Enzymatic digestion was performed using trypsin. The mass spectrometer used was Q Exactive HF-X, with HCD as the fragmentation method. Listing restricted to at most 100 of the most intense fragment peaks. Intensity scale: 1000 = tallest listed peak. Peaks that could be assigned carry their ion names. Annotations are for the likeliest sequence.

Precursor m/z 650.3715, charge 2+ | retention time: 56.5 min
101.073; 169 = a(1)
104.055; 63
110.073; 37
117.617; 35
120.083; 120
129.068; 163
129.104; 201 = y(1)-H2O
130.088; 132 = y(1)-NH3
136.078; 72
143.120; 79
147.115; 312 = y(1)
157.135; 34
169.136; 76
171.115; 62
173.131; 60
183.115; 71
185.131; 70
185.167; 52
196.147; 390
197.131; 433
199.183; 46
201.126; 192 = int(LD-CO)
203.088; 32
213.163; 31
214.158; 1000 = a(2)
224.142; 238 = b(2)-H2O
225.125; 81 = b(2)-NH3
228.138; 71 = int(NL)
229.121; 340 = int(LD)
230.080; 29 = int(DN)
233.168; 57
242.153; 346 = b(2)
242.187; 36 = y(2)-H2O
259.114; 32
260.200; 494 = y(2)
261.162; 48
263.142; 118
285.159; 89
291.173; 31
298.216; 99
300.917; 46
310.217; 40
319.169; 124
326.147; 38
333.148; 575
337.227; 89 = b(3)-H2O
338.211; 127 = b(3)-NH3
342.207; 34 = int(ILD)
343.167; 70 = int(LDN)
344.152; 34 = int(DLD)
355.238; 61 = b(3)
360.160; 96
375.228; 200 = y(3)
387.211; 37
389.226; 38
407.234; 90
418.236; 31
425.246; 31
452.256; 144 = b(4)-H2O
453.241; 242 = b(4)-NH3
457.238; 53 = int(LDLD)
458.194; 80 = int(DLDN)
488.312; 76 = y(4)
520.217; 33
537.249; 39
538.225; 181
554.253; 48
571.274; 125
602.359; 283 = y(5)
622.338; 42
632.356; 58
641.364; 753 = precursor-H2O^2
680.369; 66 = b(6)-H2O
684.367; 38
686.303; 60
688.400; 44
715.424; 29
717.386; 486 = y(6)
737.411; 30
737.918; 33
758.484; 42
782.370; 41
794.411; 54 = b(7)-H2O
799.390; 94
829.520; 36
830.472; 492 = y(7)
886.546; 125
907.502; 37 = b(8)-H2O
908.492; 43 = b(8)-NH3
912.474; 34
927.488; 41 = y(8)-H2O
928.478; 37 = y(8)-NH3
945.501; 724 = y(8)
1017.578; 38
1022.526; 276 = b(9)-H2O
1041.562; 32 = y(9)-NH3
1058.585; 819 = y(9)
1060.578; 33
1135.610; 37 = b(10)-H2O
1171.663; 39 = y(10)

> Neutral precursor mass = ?
1298.728 Da, obtained as 2 × (m/z − 1.00728).

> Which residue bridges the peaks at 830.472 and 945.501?
For a gap of 115.029, the match is aspartate (D), with residue mass 115.027.

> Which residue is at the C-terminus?
Lysine, symbol K.

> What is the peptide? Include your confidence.
- QILDLDNLDLK (confidence 0.99)

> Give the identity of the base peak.
That peak, m/z 214.158, is a(2): the first 2 residues (QI), charge 1+, minus CO.